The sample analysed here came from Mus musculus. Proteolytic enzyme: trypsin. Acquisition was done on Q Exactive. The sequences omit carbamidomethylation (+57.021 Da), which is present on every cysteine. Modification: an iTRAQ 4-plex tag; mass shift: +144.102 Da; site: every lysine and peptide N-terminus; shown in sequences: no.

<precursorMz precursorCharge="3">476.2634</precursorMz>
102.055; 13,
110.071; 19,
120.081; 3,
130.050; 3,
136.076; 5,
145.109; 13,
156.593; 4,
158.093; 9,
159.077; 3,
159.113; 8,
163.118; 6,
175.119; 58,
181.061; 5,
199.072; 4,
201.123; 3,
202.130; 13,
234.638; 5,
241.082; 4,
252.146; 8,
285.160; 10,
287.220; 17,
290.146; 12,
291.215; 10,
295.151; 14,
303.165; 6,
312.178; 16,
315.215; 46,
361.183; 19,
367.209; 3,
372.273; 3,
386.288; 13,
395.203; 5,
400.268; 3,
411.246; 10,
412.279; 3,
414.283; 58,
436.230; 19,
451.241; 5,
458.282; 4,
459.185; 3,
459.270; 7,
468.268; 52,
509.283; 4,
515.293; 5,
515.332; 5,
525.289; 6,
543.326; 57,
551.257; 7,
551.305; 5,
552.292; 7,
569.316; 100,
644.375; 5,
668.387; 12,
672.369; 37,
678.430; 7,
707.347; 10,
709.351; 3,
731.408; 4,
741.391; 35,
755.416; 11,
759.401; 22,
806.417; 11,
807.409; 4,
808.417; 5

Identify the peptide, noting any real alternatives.
GIVEESVTGVHR
ID confidence: 99%

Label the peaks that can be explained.
102.055 (imm E); 110.071 (imm H); 145.109 (cleaved tag); 156.593 (y2^2+); 158.093 (y1-NH3); 159.077 (int(TG)); 175.119 (y1); 201.123 (int(VT)); 202.130 (b1); 234.638 (y4^2+); 285.160 (y5^2+); 287.220 (a2); 295.151 (y2-NH3); 312.178 (y2); 315.215 (b2); 386.288 (a3); 395.203 (int(TGVH)); 411.246 (y3); 414.283 (b3); 451.241 (y4-NH3); 468.268 (y4); 515.332 (a4); 543.326 (b4); 551.305 (y5-H2O); 552.292 (y5-NH3); 569.316 (y5); 644.375 (a5); 668.387 (y6); 672.369 (b5); 731.408 (a6); 741.391 (b6-H2O); 755.416 (y7); 759.401 (b6)